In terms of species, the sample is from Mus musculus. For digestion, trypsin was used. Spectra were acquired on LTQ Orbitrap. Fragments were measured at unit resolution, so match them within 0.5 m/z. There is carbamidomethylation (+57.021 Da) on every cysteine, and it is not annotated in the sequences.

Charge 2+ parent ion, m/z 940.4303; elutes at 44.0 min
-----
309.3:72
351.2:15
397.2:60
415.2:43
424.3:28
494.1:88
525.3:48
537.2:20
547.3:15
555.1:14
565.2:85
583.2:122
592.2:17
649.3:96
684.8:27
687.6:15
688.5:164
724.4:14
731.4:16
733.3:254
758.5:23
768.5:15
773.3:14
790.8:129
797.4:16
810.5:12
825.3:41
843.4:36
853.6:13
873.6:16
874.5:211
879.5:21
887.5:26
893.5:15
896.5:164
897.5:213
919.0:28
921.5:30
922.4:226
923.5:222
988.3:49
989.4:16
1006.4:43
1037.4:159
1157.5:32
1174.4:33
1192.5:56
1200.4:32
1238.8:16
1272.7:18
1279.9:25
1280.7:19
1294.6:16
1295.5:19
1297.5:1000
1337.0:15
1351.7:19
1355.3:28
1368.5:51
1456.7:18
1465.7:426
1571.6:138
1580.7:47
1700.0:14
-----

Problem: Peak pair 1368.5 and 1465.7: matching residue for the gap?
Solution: Observed 97.2, residue mass 97.1, matched to proline (P).

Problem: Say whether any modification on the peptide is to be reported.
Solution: Affirmative: a heavy SILAC label on R15.

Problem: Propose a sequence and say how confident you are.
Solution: EGIDPAPYYWYTDQR(+6.02)
Match probability: 99%

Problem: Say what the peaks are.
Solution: 1297.5 y9; 1465.7 y11; 733.3 y11++; 874.5 y6; 688.5 y5; 1037.4 y7; 1571.6 b13; 790.8 y12++; 583.2 b6; 649.3 y9++; 494.1 b5-H2O; 565.2 b6-H2O; 309.3 y2; 397.2 b4-H2O; 1192.5 b10; 1368.5 y10; 988.3 b9-H2O; 525.3 y4; 1580.7 y12; 415.2 b4; 1006.4 b9; 825.3 b8-H2O; 843.4 b8; 1174.4 b10-H2O; 1200.4 y8; 1355.3 b11; 424.3 y3; 684.8 y10++; 989.4 b9-H2O iso1

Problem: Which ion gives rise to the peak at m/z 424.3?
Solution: m/z 424.3 corresponds to y3, i.e. the last 3 residues (DQR), charge 1+.

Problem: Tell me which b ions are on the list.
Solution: b4, b6, b8, b9, b10, b11 and b13.

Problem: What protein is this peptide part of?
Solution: Asparagine--tRNA ligase, cytoplasmic (Nars1, Q8BP47), residues 503 to 517.

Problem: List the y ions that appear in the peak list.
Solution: y2, y3, y4, y5, y6, y7, y8, y9, y10, y11 and y12.